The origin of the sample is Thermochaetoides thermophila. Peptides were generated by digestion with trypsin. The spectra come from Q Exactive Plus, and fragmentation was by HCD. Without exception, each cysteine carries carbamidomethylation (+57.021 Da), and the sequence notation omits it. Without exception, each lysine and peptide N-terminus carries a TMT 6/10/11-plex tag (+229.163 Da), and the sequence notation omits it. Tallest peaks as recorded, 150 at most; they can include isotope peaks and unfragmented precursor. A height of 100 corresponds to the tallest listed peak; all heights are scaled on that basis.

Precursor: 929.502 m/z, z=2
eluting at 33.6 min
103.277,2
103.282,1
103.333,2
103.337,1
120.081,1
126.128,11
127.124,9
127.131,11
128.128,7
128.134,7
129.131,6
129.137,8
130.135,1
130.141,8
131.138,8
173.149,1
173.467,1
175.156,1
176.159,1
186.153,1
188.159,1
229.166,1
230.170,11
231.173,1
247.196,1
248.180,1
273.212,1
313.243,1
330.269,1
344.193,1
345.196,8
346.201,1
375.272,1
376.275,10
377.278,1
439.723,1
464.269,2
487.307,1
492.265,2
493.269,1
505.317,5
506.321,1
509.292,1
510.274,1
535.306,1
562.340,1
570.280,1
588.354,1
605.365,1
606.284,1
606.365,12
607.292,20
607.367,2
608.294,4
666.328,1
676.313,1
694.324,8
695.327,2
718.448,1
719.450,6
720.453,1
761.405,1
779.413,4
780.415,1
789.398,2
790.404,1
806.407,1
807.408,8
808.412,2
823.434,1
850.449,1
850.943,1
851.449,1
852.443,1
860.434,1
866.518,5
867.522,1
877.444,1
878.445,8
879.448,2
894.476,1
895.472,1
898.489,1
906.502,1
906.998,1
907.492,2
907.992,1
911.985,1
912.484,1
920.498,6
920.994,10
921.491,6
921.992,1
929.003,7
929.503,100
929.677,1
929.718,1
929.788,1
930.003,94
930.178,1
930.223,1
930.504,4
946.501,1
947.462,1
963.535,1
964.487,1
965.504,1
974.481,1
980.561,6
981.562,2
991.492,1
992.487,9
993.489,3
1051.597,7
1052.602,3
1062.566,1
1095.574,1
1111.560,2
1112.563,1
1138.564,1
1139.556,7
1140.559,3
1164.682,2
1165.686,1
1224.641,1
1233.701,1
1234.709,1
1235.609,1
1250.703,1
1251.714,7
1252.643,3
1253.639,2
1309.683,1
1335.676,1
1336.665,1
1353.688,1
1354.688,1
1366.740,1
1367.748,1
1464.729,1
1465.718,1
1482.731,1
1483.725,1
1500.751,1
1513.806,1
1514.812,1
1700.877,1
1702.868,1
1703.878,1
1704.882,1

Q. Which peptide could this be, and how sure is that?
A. DFDSLANFITEK (confidence 99%)

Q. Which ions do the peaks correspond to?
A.
* 929.503 = p++
* 607.292 = b3
* 606.365 = y3
* 230.170 = tag ion
* 127.131 = reporter
* 126.128 = reporter
* 920.994 = p-NH3++
* 376.275 = y1
* 127.124 = reporter
* 992.487 = b7
* 878.445 = b6
* 694.324 = b4
* 130.141 = reporter
* 807.408 = b5
* 345.196 = b1
* 131.138 = reporter
* 129.137 = reporter
* 1251.714 = y9
* 128.128 = reporter
* 1139.556 = b8
* 1051.597 = y7
* 128.134 = reporter
* 980.561 = y6
* 920.498 = p-H2O++
* 129.131 = reporter
* 719.450 = y4
* 921.491 = p-NH3++ 13C
* 866.518 = y5
* 505.317 = y2
* 779.413 = a5
* 608.294 = b3 13C
* 1252.643 = b9
* 1140.559 = b8 13C
* 993.489 = b7 13C
* 1052.602 = y7 13C
* 879.448 = b6 13C
* 492.265 = b2
* 981.562 = y6 13C
* 808.412 = b5 13C
* 1111.560 = a8
* 1253.639 = b9 13C
* 1164.682 = y8
* 695.327 = b4 13C
* 789.398 = b5-H2O
* 607.367 = y3 13C
* 464.269 = a2
* 1366.740 = y10
* 867.522 = y5 13C
* 720.453 = y4 13C
* 1482.731 = b11
* 964.487 = a7
* 676.313 = b4-H2O
* 1112.563 = a8 13C
* 1513.806 = y11
* 850.449 = a6
* 666.328 = a4
* 120.081 = F immonium
* 1353.688 = b10
* 506.321 = y2 13C
* 1165.686 = y8 13C
* 1367.748 = y10 13C
* 377.278 = y1 13C
* 1514.812 = y11 13C
* 1483.725 = b11 13C
* 130.135 = reporter
* 963.535 = y6-NH3
* 780.415 = a5 13C
* 231.173 = tag ion 13C
* 1354.688 = b10 13C
* 1335.676 = b10-H2O
* 860.434 = b6-H2O
* 1224.641 = a9
* 851.449 = a6 13C
* 1234.709 = y9-H2O 13C
* 346.201 = b1 13C
* 790.404 = b5-H2O 13C
* 1233.701 = y9-H2O
* 588.354 = y3-H2O
* 1464.729 = b11-H2O
* 487.307 = y2-H2O
* 493.269 = b2 13C
* 921.992 = p-NH3++ 13C2
* 1235.609 = b9-NH3
* 974.481 = b7-H2O

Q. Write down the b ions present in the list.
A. b1, b2, b3, b4, b5, b6, b7, b8, b9, b10 and b11.

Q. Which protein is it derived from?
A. protein disulfide-isomerase (CTHT_0065740, G0SGB6, Chaetomium thermophilum), residues 117 to 128.

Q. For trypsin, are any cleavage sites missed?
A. None.

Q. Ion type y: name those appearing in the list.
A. y1, y2, y3, y4, y5, y6, y7, y8, y9, y10 and y11.